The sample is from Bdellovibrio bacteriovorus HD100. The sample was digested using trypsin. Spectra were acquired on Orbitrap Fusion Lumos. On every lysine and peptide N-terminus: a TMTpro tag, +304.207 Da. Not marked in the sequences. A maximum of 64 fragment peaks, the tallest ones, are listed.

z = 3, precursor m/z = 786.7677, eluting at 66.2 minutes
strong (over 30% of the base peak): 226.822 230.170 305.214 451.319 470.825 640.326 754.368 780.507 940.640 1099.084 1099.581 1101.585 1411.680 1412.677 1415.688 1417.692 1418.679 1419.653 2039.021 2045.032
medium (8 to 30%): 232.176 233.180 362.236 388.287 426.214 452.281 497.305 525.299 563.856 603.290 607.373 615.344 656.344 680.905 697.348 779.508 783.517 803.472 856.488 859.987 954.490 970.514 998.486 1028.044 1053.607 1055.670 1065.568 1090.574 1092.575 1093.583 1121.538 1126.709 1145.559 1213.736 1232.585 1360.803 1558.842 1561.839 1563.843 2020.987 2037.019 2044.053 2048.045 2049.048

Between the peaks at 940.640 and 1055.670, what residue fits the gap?
The difference is 115.030, which corresponds to aspartate (D), residue mass 115.027.

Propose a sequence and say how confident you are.
GYDGGPFFSADGKK 0.99

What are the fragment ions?
451.319 is y1, 940.640 is y3, 470.825 is y3²⁺, 1055.670 is y4, 1126.709 is y5, 563.856 is y5²⁺, 1213.736 is y6, 607.373 is y6²⁺, 1360.803 is y7, 680.905 is y7²⁺, 859.987 is y11²⁺, 362.236 is b1, 525.299 is b2, 640.326 is b3, 697.348 is b4, 754.368 is b5, 998.486 is b7, 1145.559 is b8, 1232.585 is b9, 954.490 is b13²⁺, 497.305 is a2, 305.214 is tag ion